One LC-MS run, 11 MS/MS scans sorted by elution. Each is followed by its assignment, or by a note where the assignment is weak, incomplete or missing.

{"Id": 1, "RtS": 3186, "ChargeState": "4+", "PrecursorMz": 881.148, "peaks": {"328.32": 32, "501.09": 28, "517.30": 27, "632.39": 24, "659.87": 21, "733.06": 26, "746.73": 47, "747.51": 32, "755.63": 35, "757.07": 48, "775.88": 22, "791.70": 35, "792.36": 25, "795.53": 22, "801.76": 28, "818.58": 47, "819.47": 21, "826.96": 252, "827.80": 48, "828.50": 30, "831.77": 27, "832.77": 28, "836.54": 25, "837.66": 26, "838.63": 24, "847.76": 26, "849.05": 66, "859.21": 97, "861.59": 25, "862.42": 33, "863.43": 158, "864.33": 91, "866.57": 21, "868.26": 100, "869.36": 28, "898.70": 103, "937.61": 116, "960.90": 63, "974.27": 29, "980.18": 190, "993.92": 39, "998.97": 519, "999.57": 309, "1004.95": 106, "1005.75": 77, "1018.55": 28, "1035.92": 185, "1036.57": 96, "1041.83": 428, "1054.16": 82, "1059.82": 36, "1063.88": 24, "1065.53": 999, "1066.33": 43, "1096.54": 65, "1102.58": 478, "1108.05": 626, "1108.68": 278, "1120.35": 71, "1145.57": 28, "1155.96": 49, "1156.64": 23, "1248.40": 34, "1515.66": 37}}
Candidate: AQQAQGGANAEGKADDNVVDAEYEEVNDDQNKK isolated at M+1
Estimated probability: 0.85
Precursor neutral mass: 3520.563 Da (M+1 peak)
Residues the ladder does not order: A1-Q2, G7-D16, N17-V18, D20-V26, N27-D28, Q30-K33
Peak annotations: 1065.53 y30+++ or b12-H2O, 1108.05 y31+++, 998.97 y28+++, 1041.83 y29+++, 980.18 y27+++, 1035.92 y29-NH3+++ or y29-H2O+++, 863.43 b18++, 1004.95 y17++, 898.70 y15++, 849.05 y14++, 757.07 b16++, 328.32 b3, 517.30 y4, 861.59 y7, 632.39 y5

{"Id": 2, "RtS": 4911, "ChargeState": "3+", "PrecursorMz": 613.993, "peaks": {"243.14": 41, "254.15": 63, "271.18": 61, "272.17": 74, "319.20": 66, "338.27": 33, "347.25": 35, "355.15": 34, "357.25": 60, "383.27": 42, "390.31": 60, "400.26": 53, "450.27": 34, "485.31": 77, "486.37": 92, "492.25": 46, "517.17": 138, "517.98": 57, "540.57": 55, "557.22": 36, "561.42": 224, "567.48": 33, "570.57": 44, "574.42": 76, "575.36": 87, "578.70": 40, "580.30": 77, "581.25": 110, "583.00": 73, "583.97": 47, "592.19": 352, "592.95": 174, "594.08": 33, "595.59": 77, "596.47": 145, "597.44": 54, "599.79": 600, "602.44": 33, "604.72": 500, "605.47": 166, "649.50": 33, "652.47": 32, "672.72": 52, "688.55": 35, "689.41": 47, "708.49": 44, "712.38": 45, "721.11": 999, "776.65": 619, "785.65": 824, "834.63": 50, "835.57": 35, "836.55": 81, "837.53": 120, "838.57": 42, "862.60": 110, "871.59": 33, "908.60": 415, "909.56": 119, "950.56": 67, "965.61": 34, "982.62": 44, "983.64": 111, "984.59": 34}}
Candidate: (carb)-VKEPLPEEYVYFRK
Estimated probability: 0.60
Competing matches: VK(carb)EPLPEEYVYFRK, probability 0.25
Positional isomers that this scan does not fully resolve.
Precursor neutral mass: 1838.957 Da
Peak annotations, assuming the first: 721.11 y11++, 785.65 y12++, 596.47 y4-NH3, 836.55 b7, 254.15 b2-NH3, 271.18 b2, 597.44 y4-NH3 isotope, 400.26 b3, 689.41 b6-H2O, 712.38 y5, 243.14 a2, 450.27 y3, 965.61 b8, 567.48 y8++

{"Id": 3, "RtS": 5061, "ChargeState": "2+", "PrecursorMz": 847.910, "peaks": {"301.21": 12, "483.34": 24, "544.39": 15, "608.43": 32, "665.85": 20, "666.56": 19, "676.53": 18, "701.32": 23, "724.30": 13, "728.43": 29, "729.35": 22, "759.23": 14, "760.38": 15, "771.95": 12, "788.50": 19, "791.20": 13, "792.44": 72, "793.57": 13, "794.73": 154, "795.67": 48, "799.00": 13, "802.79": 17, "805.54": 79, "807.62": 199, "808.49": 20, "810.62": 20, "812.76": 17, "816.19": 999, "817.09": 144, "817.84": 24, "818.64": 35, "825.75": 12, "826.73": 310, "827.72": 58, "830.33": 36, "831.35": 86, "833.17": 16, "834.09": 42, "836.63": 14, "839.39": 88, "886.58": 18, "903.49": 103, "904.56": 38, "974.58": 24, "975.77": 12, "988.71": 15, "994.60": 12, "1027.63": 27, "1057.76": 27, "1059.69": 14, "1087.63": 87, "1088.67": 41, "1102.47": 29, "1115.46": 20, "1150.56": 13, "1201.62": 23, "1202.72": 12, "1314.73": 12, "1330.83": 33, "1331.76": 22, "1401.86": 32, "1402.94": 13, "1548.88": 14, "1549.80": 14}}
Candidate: (carb)-ARVISMSDAINEAM(ox)K
Estimated probability: 0.25
Precursor neutral mass: 1693.805 Da
Peak annotations: 903.49 b8, 1087.63 b10, 792.44 y7, 1088.67 b10 isotope, 904.56 b8 isotope, 1330.83 b12, 1401.86 b13, 608.43 y5, 483.34 b4, 974.58 b9, 1201.62 b11, 1331.76 b12 isotope, 793.57 y7 isotope, 1402.94 b13 isotope, 975.77 b9 isotope, 1202.72 b11 isotope

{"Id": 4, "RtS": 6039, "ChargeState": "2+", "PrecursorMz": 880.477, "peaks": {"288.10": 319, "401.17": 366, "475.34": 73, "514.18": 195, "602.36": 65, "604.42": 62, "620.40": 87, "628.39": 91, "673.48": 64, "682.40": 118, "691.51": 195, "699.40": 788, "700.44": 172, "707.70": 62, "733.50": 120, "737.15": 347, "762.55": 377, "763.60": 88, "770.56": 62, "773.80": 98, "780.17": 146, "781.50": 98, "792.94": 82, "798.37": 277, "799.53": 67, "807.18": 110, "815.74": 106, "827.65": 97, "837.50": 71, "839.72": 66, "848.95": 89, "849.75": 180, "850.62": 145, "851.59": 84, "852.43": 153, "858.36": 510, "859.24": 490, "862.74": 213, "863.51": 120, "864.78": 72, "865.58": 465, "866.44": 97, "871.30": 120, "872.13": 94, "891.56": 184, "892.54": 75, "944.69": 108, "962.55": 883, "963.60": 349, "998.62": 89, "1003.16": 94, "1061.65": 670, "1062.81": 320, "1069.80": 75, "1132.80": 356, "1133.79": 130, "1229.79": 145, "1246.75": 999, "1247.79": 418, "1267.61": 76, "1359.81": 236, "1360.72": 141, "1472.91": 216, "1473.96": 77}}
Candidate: (cam)-TELINAVAEASELSKK
Estimated probability: 0.55
Competing matches: TE(cam)LINAVAEASELSKK, probability 0.15
Positional isomers that this scan does not fully resolve.
Precursor neutral mass: 1758.939 Da
Peak annotations, assuming the first: 1246.75 y12, 962.55 y9, 699.40 b6, 1061.65 y10, 1247.79 y12 isotope, 762.55 y7, 401.17 b3, 1132.80 y11, 963.60 y9 isotope, 737.15 y14++, 1062.81 y10 isotope, 288.10 b2, 798.37 b7, 1359.81 y13, 1472.91 y14, 691.51 y6, 891.56 y8, 700.44 b6 isotope, 852.43 b8-NH3, 1229.79 y12-NH3, 1360.72 y13 isotope, 1133.79 y11 isotope, 682.40 b6-NH3, 781.50 b7-NH3, 628.39 b5, 998.62 b9, 763.60 y7 isotope, 1473.96 y14 isotope, 1267.61 b12-H2O, 892.54 y8 isotope, 1069.80 b10, 475.34 y4, 799.53 b7 isotope, 673.48 y6-H2O, 604.42 y5, 770.56 a7

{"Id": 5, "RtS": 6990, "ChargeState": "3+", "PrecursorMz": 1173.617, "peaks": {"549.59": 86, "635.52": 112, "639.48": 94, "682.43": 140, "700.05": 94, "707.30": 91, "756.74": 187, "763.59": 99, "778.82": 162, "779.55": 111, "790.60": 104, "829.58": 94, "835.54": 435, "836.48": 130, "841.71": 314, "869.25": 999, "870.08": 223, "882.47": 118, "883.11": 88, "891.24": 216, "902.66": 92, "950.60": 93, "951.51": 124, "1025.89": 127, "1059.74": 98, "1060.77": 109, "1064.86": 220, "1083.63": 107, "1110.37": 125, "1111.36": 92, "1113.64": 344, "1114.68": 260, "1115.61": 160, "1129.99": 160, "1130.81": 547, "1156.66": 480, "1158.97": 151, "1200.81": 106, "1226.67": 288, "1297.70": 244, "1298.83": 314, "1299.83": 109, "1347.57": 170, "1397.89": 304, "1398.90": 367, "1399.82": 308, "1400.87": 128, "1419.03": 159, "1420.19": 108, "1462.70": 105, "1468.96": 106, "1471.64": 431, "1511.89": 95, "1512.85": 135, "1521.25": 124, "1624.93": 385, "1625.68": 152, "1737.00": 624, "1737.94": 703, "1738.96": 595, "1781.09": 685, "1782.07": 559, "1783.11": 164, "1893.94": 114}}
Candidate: VGIGPGSIC(cam)TTRVVAGVGVPQITAIYDC(cam)ATEARK isolated at M+2
Estimated probability: 0.85
Precursor neutral mass: 3517.829 Da (M+2 peak)
Residues the ladder does not order: V1-I3, G4-I8, C9-V13, V17-G18, P20-Q21, C28-K34
Peak annotations: 869.25 y15++, 1737.94 y15 isotope, 1781.09 b19, 1737.00 y15, 1782.07 b19 isotope, 835.54 y7, 1398.90 y12, 1113.64 y9, 841.71 b18++, 1298.83 b13, 1399.82 y12 isotope, 1397.89 b14, 1226.67 y10, 1114.68 y9 isotope, 1297.70 y11, 891.24 b19++, 756.74 y13++, 1419.03 y26++, 836.48 y7 isotope, 1110.37 y21++, 1299.83 b13 isotope, 1083.63 y31+++, 1468.96 b15, 763.59 b16++, 1511.89 y13, 950.60 y8

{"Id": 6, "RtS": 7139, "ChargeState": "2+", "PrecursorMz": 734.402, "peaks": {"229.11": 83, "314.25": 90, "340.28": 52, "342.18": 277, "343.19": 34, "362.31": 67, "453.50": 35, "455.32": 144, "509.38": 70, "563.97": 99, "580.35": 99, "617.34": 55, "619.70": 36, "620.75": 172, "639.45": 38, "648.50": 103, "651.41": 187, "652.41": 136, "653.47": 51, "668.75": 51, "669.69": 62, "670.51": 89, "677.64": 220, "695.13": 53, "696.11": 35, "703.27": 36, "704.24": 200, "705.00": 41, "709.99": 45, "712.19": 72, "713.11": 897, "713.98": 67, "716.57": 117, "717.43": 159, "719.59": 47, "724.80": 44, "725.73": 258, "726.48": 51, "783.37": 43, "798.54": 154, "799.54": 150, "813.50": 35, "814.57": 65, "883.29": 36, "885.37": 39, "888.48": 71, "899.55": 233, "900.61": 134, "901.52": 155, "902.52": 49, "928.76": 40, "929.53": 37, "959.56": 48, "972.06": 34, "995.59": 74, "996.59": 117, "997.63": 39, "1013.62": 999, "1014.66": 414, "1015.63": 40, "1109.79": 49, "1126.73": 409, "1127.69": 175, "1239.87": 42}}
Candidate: (carb)-ANLINTFAAFSKK
Estimated probability: 0.90
Precursor neutral mass: 1466.789 Da
Residues the ladder does not order: S11-K13
Peak annotations: 1013.62 y9, 1014.66 y9 isotope, 1126.73 y10, 342.18 b3, 725.73 p-H2O++, 899.55 y8, 677.64 y12++, 651.41 y6, 1127.69 y10 isotope, 620.75 y11++, 798.54 y7, 455.32 b4, 900.61 y8 isotope, 996.59 y9-NH3, 580.35 y5, 563.97 y10++, 314.25 a3, 670.51 b6, 229.11 b2, 995.59 y9-H2O, 888.48 b8, 509.38 y4, 362.31 y3, 959.56 b9, 1239.87 y11, 997.63 y9-NH3 isotope

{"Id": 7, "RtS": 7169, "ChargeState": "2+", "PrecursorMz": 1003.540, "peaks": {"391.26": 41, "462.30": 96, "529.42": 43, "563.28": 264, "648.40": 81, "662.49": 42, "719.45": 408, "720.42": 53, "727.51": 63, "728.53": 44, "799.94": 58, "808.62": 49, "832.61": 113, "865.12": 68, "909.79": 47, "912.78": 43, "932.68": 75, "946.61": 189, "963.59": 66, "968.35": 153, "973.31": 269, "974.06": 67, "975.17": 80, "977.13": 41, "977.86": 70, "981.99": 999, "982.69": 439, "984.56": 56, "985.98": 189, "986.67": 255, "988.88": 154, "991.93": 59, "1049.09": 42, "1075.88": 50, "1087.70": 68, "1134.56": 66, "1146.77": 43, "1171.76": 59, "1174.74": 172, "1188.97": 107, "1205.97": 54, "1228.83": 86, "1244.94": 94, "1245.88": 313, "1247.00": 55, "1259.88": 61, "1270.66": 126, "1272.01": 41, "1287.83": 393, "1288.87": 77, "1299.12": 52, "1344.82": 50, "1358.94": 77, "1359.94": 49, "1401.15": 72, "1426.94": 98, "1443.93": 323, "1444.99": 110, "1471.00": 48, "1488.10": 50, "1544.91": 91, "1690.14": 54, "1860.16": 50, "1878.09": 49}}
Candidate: (carb)-AYLQELGTRVIGVTGSNGK
Estimated probability: 0.85
Precursor neutral mass: 2005.065 Da
Residues the ladder does not order: Q4-E5, R9-V10, G15-G18
Peak annotations: 719.45 y8, 1287.83 b11, 1443.93 b13, 1245.88 y13, 563.28 y6, 946.61 y18++, 1174.74 b10, 1270.66 b11-NH3, 832.61 y9, 1444.99 b13 isotope, 1188.97 y12, 1426.94 b13-NH3, 462.30 y5, 1544.91 b14, 1228.83 y13-NH3, 648.40 b5, 1288.87 b11 isotope, 1358.94 y14, 865.12 y17++, 1087.70 y11, 1259.88 a11, 1171.76 y12-NH3, 1247.00 y13 isotope, 720.42 y8 isotope, 1860.16 b18, 1344.82 b12, 1359.94 y14 isotope, 808.62 y16++, 1471.00 y15-NH3, 1146.77 a10, 662.49 y7, 391.26 b3

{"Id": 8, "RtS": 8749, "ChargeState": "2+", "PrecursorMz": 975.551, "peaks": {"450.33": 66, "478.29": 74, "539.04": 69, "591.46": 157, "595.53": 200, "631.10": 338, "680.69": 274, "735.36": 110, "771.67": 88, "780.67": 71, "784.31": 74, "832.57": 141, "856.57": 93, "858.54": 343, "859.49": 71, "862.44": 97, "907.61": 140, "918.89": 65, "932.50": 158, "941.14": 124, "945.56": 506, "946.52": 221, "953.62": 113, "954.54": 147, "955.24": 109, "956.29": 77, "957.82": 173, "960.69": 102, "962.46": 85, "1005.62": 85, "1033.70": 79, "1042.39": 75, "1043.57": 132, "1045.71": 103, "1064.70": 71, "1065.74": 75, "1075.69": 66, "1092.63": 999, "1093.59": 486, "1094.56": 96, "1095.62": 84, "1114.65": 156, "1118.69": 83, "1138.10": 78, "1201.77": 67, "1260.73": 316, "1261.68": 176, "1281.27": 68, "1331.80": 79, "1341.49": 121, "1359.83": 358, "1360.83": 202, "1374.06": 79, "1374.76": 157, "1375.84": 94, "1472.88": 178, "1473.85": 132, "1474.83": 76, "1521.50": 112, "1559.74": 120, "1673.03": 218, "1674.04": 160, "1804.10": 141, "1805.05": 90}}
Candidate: (cam)-GIIGYRDIFPAVLSLMK
Estimated probability: 0.80
Precursor neutral mass: 1949.087 Da
Peak annotations: 1092.63 b9, 945.56 b8, 1093.59 b9 isotope, 1359.83 b12, 858.54 y8, 631.10 b11++, 1260.73 b11, 946.52 b8 isotope, 1673.03 b15, 1360.83 b12 isotope, 595.53 b10++, 1472.88 b13, 1261.68 b11 isotope, 1674.04 b15 isotope, 591.46 y5, 1804.10 b16, 832.57 b7, 1473.85 b13 isotope, 1805.05 b16 isotope, 1005.62 y9, 1118.69 y10, 1331.80 a12, 478.29 y4, 859.49 y8 isotope, 1064.70 a9, 780.67 b14++, 1075.69 b9-NH3, 918.89 y16++

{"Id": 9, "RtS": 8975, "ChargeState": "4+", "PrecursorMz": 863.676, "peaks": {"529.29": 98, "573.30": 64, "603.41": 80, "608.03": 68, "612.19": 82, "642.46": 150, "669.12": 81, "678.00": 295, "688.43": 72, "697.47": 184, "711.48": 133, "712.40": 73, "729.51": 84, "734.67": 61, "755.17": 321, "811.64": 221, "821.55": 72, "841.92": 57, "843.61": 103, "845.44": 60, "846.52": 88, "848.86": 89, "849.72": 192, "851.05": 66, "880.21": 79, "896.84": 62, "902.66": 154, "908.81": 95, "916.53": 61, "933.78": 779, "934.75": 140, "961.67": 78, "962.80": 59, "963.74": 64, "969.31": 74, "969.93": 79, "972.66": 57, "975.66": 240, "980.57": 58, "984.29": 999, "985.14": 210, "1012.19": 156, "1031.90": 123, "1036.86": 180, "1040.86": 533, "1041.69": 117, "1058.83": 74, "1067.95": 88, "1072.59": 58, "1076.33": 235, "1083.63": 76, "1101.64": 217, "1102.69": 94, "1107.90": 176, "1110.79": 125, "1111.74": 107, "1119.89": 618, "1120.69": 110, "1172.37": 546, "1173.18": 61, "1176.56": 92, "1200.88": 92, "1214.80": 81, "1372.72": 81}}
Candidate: ATDLQSIQDEISALTDEIDGISNRTEFNGK(carb)K
Estimated probability: 0.60
Precursor neutral mass: 3450.675 Da
Peak annotations: 984.29 y17++, 933.78 y16++, 1119.89 y20++, 1040.86 y18++, 755.17 y13++, 1076.33 y19++, 811.64 y14++, 1101.64 b10, 697.47 y12++, 529.29 b5, 908.81 y24+++, 1102.69 b10 isotope, 1176.56 y21++, 729.51 b7, 669.12 y11++, 1372.72 b13, 1083.63 b10-H2O

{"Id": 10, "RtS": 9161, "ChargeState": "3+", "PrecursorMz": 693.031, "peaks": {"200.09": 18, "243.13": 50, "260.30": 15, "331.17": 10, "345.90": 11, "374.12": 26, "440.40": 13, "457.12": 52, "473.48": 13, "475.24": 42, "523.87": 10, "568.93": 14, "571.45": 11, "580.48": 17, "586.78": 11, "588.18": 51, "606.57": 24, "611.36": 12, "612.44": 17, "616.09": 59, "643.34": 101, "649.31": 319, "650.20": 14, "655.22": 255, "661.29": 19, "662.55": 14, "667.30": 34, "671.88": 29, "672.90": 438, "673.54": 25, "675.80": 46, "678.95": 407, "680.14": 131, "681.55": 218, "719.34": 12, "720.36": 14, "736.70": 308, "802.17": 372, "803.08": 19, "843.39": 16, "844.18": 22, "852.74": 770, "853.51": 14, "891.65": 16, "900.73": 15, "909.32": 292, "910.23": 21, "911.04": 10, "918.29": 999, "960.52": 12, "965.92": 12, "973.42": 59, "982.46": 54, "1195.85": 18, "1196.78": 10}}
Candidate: (carb)-AQMTMIQAITDALRTELK
Estimated probability: 0.90
Precursor neutral mass: 2076.071 Da
Residues the ladder does not order: I6-Q7, A8-K18
Peak annotations: 918.29 y16++ or b8, 852.74 y15++, 802.17 y14++, 736.70 y13++, 909.32 b16++ or y16-H2O++, 655.22 y17+++, 616.09 y11++, 982.46 y17++, 457.12 b4-H2O, 588.18 b5-H2O, 243.13 b2, 475.24 b4, 374.12 b3

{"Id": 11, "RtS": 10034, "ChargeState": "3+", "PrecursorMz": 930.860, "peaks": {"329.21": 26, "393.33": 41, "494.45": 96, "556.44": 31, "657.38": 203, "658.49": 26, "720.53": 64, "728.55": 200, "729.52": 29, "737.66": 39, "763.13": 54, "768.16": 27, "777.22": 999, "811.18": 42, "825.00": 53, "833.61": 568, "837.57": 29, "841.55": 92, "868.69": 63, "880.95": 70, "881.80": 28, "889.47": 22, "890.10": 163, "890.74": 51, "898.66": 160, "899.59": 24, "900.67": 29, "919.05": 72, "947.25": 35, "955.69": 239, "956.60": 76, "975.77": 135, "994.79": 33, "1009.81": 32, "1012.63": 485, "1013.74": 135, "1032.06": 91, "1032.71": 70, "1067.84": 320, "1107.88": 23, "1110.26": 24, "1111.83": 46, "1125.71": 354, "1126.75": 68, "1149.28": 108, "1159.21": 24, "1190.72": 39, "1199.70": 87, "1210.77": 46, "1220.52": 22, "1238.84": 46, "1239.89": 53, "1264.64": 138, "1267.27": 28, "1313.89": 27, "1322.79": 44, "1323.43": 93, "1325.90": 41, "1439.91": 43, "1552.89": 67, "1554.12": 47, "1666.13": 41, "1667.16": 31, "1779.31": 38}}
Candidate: (carb)-IGVIESLLDKVDNLIIGGGLAYTFVK
Estimated probability: 0.35
Competing matches: IGVIESLLDK(carb)VDNLIIGGGLAYTFVK, probability 0.05
Positional isomers that this scan does not fully resolve.
Precursor neutral mass: 2789.558 Da
Peak annotations, assuming the first: 777.22 b14++, 833.61 b15++, 1012.63 y10, 1125.71 y11, 1067.84 b21++, 955.69 y9, 657.38 y5, 728.55 y6, 890.10 b16++, 898.66 y8, 1264.64 b24-H2O++ or b24-NH3++, 1013.74 y10 isotope, 975.77 b19++, 1149.28 b22++, 494.45 y4, 841.55 y7, 1032.06 b20++, 1199.70 b23++, 956.60 y9 isotope, 1126.75 y11 isotope, 1552.89 b14, 720.53 b13++, 868.69 b8, 1239.89 y23++, 1111.83 b10, 1210.77 b11, 1238.84 y12, 1322.79 b25++, 1439.91 b13, 1325.90 b12, 393.33 y3, 1666.13 b15, 1190.72 b23-H2O++, 947.25 b18++, 1009.81 y19-H2O++, 556.44 b10++, 1667.16 b15 isotope, 729.52 y6 isotope, 768.16 b14-H2O++, 1313.89 b25-H2O++, 658.49 y5 isotope, 899.59 y8 isotope

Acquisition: The sample was taken from Bacillus subtilis subsp. subtilis str. 168. The sample: strain: 168 trp+; material: cells; extract: Lys-C digest; method: LTQ Orbitrap Elite, CID. Precursors were fragmented using CID. Fragment m/z values are accurate only to about 0.5.